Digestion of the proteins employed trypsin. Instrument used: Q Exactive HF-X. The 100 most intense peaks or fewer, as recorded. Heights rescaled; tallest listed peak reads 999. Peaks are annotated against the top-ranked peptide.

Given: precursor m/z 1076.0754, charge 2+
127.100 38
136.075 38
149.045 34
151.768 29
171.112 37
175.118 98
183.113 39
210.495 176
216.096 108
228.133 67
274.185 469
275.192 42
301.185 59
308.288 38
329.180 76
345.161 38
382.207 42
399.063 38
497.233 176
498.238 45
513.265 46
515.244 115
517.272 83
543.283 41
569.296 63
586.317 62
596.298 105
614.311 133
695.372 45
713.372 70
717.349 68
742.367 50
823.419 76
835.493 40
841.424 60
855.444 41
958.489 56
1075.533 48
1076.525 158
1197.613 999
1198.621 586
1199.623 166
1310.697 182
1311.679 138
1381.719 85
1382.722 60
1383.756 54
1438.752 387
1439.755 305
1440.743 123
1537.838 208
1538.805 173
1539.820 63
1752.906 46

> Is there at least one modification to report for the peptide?
No, nothing to report.

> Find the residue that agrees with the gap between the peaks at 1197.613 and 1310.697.
gap=113.084; residue=leucine or isoleucine (L/I); residue mass=113.084

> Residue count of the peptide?
Peptide length = 23 residues.

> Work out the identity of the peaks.
y1 +R = 175.118, y2 +V = 274.185, y5 +GAD = 517.272, y7 +AE = 717.349, y9 +QI = 958.489, y12 +PAA = 1197.613, y13 +L = 1310.697, y15 +GA = 1438.752, b3 +TGG = 216.096, b4 +L = 329.180, b6 +AD = 515.244, b7 +V = 614.311, b8 +V = 713.372, b5-H2O = 382.207, b6-H2O = 497.233, b7-H2O = 596.298, b8-H2O = 695.372, b10-H2O = 823.419, a4 = 301.185, a7 = 586.317, internal GL = 171.112, internal GGL = 228.133, b6-H2O isotope = 498.238, y12 isotope = 1198.621, y12 2nd isotope = 1199.623, y15 isotope = 1439.755

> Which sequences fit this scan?
TGGLADVVGALPAAQIAEGADVR (prob. 0.99)

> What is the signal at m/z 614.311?
m/z 614.311 corresponds to b7, i.e. the first 7 residues (TGGLADV), charge 1+.